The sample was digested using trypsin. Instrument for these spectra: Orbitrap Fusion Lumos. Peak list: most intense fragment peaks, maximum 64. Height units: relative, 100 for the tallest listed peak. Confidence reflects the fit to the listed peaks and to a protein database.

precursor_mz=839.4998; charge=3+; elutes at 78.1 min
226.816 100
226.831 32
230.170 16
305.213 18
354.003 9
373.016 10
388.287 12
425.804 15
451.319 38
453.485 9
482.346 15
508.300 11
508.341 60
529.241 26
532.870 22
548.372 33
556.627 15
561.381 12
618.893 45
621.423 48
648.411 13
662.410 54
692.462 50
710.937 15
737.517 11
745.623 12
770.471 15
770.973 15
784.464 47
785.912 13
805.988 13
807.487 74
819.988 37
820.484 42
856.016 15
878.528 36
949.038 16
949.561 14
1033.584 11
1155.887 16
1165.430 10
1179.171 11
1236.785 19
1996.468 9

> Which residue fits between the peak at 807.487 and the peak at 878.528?
Observed difference: 71.041. Matching residue: alanine (A). Residue mass: 71.037.

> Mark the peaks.
intact tag 305.213
b2²⁺ 425.804
y1 451.319
b3²⁺ 482.346
y2 508.341
b4²⁺ 532.870
b5²⁺ 561.381
b6²⁺ 618.893
y3 621.423
b7²⁺ 662.410
y4 692.462
b8²⁺ 710.937
b1 737.517
b9²⁺ 784.464
y5 807.487
b10²⁺ 819.988
b10²⁺ 13C 820.484
y6 878.528
y7 949.561
b15²⁺ 1033.584
b6 1236.785

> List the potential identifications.
[TMTpro]-K[TMTpro]LLTGDSPFAAN[Deamidated]ALGK[TMTpro] 99%

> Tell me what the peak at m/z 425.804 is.
Peak m/z 425.804 -> b2²⁺: the first 2 residues (KL), charge 2+.

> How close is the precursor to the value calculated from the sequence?
Theoretical m/z = 839.5017, thus error = -2.2 ppm.

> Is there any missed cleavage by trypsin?
1 skipped, after K1.

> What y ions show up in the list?
y1, y2, y3, y4, y5, y6 and y7.